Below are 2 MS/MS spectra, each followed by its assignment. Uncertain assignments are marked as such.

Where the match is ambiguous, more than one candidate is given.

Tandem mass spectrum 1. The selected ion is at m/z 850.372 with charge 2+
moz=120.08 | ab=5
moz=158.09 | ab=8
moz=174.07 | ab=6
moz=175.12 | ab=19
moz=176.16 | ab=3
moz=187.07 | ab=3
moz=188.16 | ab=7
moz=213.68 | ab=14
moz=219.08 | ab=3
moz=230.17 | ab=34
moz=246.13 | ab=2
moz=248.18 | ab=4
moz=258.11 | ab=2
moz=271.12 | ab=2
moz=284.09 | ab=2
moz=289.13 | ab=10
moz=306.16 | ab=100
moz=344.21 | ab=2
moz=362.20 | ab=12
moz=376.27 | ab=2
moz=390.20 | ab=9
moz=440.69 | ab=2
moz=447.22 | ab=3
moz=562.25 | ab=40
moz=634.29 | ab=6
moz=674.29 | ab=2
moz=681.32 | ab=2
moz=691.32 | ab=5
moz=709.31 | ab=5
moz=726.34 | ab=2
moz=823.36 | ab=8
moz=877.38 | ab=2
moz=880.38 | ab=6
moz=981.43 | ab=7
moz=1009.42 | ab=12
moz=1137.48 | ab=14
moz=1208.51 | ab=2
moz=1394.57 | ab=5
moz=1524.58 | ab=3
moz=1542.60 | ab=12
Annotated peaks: no ion series assigned
Putative IDs: unassigned

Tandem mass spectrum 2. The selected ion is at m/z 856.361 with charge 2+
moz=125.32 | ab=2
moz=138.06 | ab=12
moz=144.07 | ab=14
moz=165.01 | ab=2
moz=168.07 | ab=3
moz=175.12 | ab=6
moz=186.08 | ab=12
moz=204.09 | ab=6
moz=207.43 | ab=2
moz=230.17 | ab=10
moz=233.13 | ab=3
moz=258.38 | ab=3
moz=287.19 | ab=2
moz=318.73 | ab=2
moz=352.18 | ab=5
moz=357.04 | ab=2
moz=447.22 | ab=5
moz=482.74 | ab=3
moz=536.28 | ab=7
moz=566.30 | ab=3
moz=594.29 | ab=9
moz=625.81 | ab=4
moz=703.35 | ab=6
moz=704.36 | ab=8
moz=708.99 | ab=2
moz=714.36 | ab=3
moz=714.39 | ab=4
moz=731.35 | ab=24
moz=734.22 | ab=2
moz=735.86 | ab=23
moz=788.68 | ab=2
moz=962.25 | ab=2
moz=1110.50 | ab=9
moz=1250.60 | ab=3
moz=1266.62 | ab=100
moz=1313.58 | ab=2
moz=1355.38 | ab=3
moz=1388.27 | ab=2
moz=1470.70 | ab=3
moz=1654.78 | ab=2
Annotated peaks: no ion series assigned
Putative IDs: no confident match

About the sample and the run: The proteins had been digested by trypsin. The instrument was Q Exactive HF. Note that fragments of known charge are reported as if singly charged.